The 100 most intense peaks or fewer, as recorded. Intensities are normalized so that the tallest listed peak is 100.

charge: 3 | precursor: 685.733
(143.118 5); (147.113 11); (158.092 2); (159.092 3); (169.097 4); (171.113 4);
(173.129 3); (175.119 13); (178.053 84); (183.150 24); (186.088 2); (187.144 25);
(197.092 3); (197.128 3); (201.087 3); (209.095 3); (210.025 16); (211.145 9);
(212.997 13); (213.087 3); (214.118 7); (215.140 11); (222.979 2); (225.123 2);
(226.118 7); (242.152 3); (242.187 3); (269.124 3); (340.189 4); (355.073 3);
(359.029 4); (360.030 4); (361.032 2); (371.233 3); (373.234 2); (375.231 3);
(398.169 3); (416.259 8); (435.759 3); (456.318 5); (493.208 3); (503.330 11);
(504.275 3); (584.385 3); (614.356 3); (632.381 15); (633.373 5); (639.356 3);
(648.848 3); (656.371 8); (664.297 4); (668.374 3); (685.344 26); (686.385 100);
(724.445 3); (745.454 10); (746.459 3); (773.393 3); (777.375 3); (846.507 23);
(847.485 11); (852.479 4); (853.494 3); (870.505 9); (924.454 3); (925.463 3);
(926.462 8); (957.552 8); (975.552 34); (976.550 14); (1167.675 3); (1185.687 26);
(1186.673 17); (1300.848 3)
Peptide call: TLKLQGTQPIETLETVRK - 99%
Modifications: none
Chemical formula: C90H159N25O29
Explained intensity: 34%
Backbone bonds with an ion: 10 of 17
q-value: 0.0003
Protein: E1 ubiquitin-activating enzyme (DPMN_121144, A0A9D4JP70)
Location: 668-685
Order not fixed by the main ion series: T1-L2, K3-L4, G6-Q8, P9-I10, T15-R17
Fragment ions: 147.113 = y1, 187.144 = a2, 197.128 = b2-H2O, 215.140 = b2, 340.189 = internal-PIE, 373.234 = y6^2, 435.759 = b8^2, 456.318 = b4, 503.330 = y4, 584.385 = b5, 614.356 = y5-H2O, 632.381 = y5, 724.445 = b7-H2O, 745.454 = y6, 746.459 = y6+i, 846.507 = y7, 852.479 = b8-H2O, 853.494 = b8-NH3, 870.505 = b8, 957.552 = y8-H2O, 975.552 = y8, 976.550 = y8+i, 1167.675 = y10-H2O, 1185.687 = y10

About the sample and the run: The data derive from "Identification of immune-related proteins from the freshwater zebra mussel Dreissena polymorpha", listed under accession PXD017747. Sample organism: Dreissena polymorpha. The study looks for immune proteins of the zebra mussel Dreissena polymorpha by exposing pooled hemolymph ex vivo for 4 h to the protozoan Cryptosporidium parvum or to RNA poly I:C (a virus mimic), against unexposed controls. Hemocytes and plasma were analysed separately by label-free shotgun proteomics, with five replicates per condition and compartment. enzyme=trypsin. Instrument of acquisition: Q Exactive HF.